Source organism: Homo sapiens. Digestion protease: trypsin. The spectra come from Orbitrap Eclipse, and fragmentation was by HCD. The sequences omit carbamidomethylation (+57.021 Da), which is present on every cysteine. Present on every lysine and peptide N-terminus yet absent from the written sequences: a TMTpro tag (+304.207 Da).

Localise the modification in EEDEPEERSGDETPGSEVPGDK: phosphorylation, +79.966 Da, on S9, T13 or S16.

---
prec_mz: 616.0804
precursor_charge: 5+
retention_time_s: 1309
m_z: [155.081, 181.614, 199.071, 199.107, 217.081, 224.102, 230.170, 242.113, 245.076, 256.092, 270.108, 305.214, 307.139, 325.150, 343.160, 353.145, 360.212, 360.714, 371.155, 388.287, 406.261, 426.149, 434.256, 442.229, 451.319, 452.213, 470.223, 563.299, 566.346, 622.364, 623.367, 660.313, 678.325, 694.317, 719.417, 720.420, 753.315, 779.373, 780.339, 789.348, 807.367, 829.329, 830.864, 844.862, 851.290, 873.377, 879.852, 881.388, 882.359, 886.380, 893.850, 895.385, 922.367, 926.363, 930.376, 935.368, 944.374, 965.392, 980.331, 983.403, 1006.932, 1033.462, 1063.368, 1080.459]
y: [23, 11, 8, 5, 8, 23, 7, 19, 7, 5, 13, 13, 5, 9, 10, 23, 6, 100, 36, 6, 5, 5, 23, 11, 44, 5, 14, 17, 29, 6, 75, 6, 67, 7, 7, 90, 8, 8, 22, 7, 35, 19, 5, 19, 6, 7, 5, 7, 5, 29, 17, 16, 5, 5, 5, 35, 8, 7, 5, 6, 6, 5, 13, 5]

On the basis of b11++ at 829.329 and b12++ at 893.850, the site that fits is S9, not T13. It is S9, and not S16, that fits b11++ at 829.329, b12++ at 893.850 and b13++ at 944.374. The residue carrying it is S9: EEDEPEERS[Phospho]GDETPGSEVPGDK.

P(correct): 99%
Annotation: 360.714 -> y4++, 720.420 -> y4, 623.367 -> y3, 678.325 -> b3, 451.319 -> y1, 371.155 -> int. PGSE, 807.367 -> b4, 935.368 -> b13-H2O++, 566.346 -> y2, 224.102 -> int. PGS-H2O, 434.256 -> b1, 155.081 -> int. PG, 780.339 -> b11-H3PO4++, 829.329 -> b11++, 844.862 -> b12-H3PO4++, 242.113 -> int. PGS, 893.850 -> b12++, 563.299 -> b2, 895.385 -> b13-H3PO4++, 470.223 -> int. PGSEV, 305.214 -> whole tag, 270.108 -> int. PGD, 343.160 -> int. TPGS, 779.373 -> a4, 217.081 -> int. SE, 944.374 -> b13++, 199.071 -> int. SE-H2O, 245.076 -> int. ED, 694.317 -> b9-H3PO4++, 660.313 -> b3-H2O, 1033.462 -> b6, 1080.459 -> b17-H3PO4++, 406.261 -> a1, 199.107 -> int. TP